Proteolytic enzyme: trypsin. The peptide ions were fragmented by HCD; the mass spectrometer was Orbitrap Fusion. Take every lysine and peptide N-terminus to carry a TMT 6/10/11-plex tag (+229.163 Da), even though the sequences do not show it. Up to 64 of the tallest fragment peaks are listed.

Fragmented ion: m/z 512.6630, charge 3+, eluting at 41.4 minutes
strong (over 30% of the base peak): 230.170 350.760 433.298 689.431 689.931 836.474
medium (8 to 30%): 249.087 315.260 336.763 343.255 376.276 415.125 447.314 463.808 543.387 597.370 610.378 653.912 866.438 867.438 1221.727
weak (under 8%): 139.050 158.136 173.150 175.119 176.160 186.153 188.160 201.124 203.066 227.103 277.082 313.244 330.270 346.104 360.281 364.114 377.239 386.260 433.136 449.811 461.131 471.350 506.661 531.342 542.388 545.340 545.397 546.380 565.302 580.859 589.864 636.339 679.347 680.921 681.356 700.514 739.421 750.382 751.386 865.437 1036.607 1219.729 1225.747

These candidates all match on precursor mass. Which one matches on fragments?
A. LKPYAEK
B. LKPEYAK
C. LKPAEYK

Pick B, LKPEYAK.

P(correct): 99%
Matched peaks: 230.17 (tag ion), 836.47 (y5), 350.76 (b2(2+)), 376.28 (y1), 343.26 (b1), 610.38 (y3), 597.37 (y6(2+)), 463.81 (b4(2+)), 447.31 (y2), 315.26 (a1), 545.34 (b5(2+)), 700.51 (b2), 739.42 (y4), 580.86 (b6(2+)), 506.66 (prec-H2O(3+))